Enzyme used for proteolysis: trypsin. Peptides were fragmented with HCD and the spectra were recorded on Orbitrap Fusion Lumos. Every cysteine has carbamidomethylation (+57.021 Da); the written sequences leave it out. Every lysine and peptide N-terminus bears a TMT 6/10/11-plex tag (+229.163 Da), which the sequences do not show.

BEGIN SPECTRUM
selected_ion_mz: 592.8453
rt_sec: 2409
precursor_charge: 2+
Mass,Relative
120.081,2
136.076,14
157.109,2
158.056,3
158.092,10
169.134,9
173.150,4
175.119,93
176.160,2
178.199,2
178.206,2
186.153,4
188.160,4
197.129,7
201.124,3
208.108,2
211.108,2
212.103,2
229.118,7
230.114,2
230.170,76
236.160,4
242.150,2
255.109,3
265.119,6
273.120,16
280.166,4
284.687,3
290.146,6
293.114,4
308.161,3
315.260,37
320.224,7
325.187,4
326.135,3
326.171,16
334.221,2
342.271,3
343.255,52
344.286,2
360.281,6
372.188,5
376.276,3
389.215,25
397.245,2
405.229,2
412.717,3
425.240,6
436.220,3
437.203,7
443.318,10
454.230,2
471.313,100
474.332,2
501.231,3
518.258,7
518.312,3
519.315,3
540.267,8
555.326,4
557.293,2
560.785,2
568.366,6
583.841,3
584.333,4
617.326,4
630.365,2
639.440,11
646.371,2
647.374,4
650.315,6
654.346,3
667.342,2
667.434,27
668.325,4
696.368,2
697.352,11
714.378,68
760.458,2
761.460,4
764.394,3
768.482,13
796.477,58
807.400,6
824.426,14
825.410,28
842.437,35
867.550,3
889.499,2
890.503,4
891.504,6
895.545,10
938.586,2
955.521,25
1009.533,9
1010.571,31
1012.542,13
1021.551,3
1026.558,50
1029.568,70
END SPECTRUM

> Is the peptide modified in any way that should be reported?
No, nothing to report.

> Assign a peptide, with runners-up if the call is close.
IQPVEVDR (99%)

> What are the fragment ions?
ion	m/z
y(1)-H2O	157.109
y(1)-NH3	158.092
int(PV-CO)	169.134
y(1)	175.119
int(PV)	197.129
int(VE-CO)	201.124
int(VE-H2O)	211.108
int(VE)	229.118
whole tag	230.170
y(2)-NH3	273.120
y(2)	290.146
int(PVE-H2O)	308.161
a(1)	315.260
int(QPV)	325.187
int(PVE)	326.171
b(1)	343.255
y(3)-NH3	372.188
y(3)	389.215
y(7)-H2O++	412.717
int(PVEV)	425.240
a(2)	443.318
int(QPVE)	454.230
b(2)	471.313
y(4)-NH3	501.231
y(4)	518.258
int(PVEVD)	540.267
b(3)	568.366
precursor-H2O++	583.841
precursor-NH3++	584.333
y(5)	617.326
a(4)	639.440
b(4)	667.434
y(6)-H2O	696.368
y(6)-NH3	697.352
y(6)	714.378
a(5)	768.482
b(5)	796.477
y(7)-H2O	824.426
y(7)-NH3	825.410
y(7)	842.437
a(6)	867.550
b(6)	895.545
b(7)	1010.571

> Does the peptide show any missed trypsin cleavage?
No.

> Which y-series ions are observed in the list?
y1, y2, y3, y4, y5, y6 and y7.

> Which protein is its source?
Glycine dehydrogenase (decarboxylating), mitochondrial (Gldc, Q91W43), residues 670 to 677.

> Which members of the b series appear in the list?
b1, b2, b3, b4, b5, b6 and b7.